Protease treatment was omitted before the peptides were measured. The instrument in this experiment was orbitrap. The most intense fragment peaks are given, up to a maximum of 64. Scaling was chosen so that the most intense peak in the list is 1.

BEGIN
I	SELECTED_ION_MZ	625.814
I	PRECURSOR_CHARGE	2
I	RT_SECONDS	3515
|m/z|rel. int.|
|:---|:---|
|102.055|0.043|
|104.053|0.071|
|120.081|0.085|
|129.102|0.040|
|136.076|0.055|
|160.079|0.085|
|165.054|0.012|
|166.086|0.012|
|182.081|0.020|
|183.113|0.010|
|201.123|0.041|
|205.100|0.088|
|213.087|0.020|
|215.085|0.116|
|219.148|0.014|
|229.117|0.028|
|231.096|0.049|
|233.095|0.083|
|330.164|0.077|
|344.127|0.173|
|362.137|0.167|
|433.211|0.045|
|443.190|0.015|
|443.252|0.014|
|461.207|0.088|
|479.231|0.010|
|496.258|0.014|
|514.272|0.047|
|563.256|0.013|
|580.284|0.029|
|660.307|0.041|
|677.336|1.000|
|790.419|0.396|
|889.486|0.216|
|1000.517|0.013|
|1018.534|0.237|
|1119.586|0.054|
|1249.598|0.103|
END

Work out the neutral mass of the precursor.
1249.613 Da, which is the difference m/z − 1.00728 multiplied by 2.

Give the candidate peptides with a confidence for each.
* MTEVLPNQRY 0.99

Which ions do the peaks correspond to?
{"102.055": "imm E", "104.053": "imm M", "136.076": "imm Y", "182.081": "y1", "201.123": "int(EV-CO)", "205.100": "a2", "213.087": "int(TE-H2O)", "215.085": "b2-H2O", "229.117": "int(EV)", "231.096": "int(TE)", "233.095": "b2", "330.164": "int(TEV)", "344.127": "b3-H2O", "362.137": "b3", "433.211": "a4", "443.252": "int(TEVL)", "461.207": "b4", "563.256": "y4-NH3", "580.284": "y4", "660.307": "y5-NH3", "677.336": "y5", "790.419": "y6", "889.486": "y7", "1000.517": "y8-H2O", "1018.534": "y8", "1119.586": "y9"}

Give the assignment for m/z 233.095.
The m/z 233.095 peak is b2, meaning the first 2 residues (MT), charge 1+.

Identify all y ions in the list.
y1, y4, y5, y6, y7, y8 and y9.